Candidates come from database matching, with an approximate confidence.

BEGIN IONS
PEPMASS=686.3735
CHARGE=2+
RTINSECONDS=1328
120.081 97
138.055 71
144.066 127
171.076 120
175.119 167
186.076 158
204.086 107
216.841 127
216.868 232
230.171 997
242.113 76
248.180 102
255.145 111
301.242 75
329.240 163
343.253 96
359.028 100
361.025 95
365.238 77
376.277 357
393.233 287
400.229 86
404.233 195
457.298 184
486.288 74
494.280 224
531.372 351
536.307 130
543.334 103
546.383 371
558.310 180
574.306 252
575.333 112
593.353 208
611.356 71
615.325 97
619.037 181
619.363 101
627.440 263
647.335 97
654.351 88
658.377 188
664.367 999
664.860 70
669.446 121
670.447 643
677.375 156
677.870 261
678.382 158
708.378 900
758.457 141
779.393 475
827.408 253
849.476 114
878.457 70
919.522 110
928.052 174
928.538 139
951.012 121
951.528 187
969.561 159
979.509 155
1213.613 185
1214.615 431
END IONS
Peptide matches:
#1 [TMT6plex]-YTVN[Deamidated]QC[Carbamidomethyl]K[TMT6plex]: confident
Modified residues: a TMT 6/10/11-plex tag on the N-terminus, deamidation on N4, carbamidomethylation on C6 and a TMT 6/10/11-plex tag on K7
Elemental formula: C54[13C]8H100N12[15N]2O18S
Theoretical neutral mass: 1370.7270 Da
Precursor error: +4.0 ppm
Explained intensity: 37%
Bond coverage: 6 of 6
Species: Rattus norvegicus
Neutral mass: 1370.732 Da
Residues whose order the peaks leave open: none
Fragment ions: 230.17 -> tag ion; 365.24 -> a1; 376.28 -> y1; 393.23 -> b1; 494.28 -> b2; 536.31 -> y2; 593.35 -> b3; 647.34 -> y3-NH3; 664.37 -> y3; 708.38 -> b4; 779.39 -> y4; 878.46 -> y5; 979.51 -> y6

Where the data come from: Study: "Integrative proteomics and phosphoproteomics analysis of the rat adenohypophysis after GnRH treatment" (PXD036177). Organism of origin: Rattus norvegicus. Experimental condition: material: adenohypophysis; multiplexed conditions: negative control and GnRH (gonadorelin) treated. Protein digestion was performed with trypsin. The instrument in this experiment was Q Exactive HF; ions were fragmented by HCD.